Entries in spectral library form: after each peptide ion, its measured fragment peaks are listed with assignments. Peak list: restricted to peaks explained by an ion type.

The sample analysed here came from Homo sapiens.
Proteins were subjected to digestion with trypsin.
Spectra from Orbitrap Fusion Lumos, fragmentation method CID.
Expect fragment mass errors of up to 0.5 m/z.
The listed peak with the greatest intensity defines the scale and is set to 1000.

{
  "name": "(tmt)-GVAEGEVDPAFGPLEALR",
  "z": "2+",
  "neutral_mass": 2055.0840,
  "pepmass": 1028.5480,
  "mass": [586.31,755.47,772.38,871.48,902.46,968.50,969.45,986.49,987.58,1070.58,1071.59,1083.46,1154.56,1185.61,1284.63,1301.62,1358.71,1470.75,1670.83],
  "h": [55,43,77,36,14,20,15,842,78,1000,91,23,16,37,47,39,17,55,23],
  "ion": ["b4","y7","b6","b7","y8","b8-H2O","b8-H2O iso1","b8","b8 iso1","y10","y10 iso1","b9","b10","y11","y12","b11","b12","y14","y16"]
}
Confidence in the match: 99%

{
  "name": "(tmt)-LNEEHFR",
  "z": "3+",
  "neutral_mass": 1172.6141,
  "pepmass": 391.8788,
  "mass": [175.16,230.19,294.63,322.25,343.27,350.21,359.25,386.11,416.30,426.81,457.37,458.30,459.27,460.24,558.39,568.35,569.34,586.37,587.32,588.29,589.29,715.46,716.44],
  "h": [115,402,192,627,135,193,36,1000,35,265,329,130,857,93,56,21,24,898,122,155,21,312,48],
  "ion": ["y1","y3(2+)","y4(2+)","y2","b1","y5-H2O(2+)","y5(2+)","parent-H2O(3+)","y6(2+)","b5(2+)","b2","b2 iso1","y3","y3 iso1","a3","b3-H2O","b3-NH3","b3","b3 iso1","y4","y4 iso1","b4","b4 iso1"]
}
Confidence in the match: 99%

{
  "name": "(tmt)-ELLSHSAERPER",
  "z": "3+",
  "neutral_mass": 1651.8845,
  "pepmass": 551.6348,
  "mass": [175.09,279.20,331.25,359.25,383.22,401.23,405.25,448.79,472.36,491.29,525.74,534.89,540.02,545.81,585.42,591.42,626.90,647.98,654.43,669.36,672.38,673.34,675.42,740.09,757.47,809.52,827.43,828.35,844.42,1096.58,1097.60],
  "h": [93,157,22,47,31,105,80,96,54,44,133,66,340,457,70,40,173,140,57,31,203,30,64,1000,21,25,101,25,21,69,35],
  "ion": ["y1","y4(2+)","a1","b1","y3-H2O","y3","b5(2+)","b6(2+)","b2","y8(2+)","y9-H2O(2+)","y9(2+)","b8-H2O(2+)","parent-H2O(3+)","b3","y10(2+)","b9(2+)","y11(2+)","b4-H2O","y5-NH3","b4","b4 iso1","b10(2+)","b11(2+)","y6","b5","y7-NH3","y7-NH3 iso1","y7","b8","b8 iso1"]
}
Confidence in the match: 99%

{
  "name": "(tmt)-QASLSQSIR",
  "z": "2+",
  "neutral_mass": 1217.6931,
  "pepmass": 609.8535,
  "mass": [175.04,288.19,330.27,358.26,359.15,401.24,429.21,498.22,516.32,590.43,600.92,629.40,688.52,703.44,716.38,790.42,826.52,843.44,844.42,861.50,913.53,931.50,1026.63,1044.54],
  "h": [64,72,104,473,150,84,324,148,196,223,1000,276,62,95,205,414,99,170,426,953,442,494,163,358],
  "ion": ["y1","y2","a1","b1","b1 iso1","a2","b2","b3-H2O","b3","y5","parent-H2O(2+)","b4","a5","y6","b5","y7","b6-H2O","y8-H2O","b6","y8","b7-H2O","b7","b8-H2O","b8"]
}
Confidence in the match: 99%

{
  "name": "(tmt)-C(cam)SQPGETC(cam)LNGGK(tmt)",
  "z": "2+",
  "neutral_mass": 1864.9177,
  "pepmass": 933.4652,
  "mass": [358.32,362.21,390.23,449.22,477.19,490.33,577.34,604.49,605.28,606.19,717.43,877.54,888.27,889.44,924.81,978.57,989.48,1107.52,1149.62,1164.60,1243.60,1261.62,1372.63,1376.64,1389.67,1476.68,1490.67],
  "h": [31,41,112,40,82,78,129,148,426,40,43,115,378,70,252,241,85,65,42,64,55,1000,38,79,33,128,43],
  "ion": ["y1-H2O","a1","b1","a2","b2","y3","a3","y4","b3","b3 iso1","y5","y6","b6","b6 iso1","parent-H2O(2+)","y7","b7","y8","b8","y9","y10-H2O","y10","y11-NH3","b10","y11","y12","b12"]
}
Confidence in the match: 99%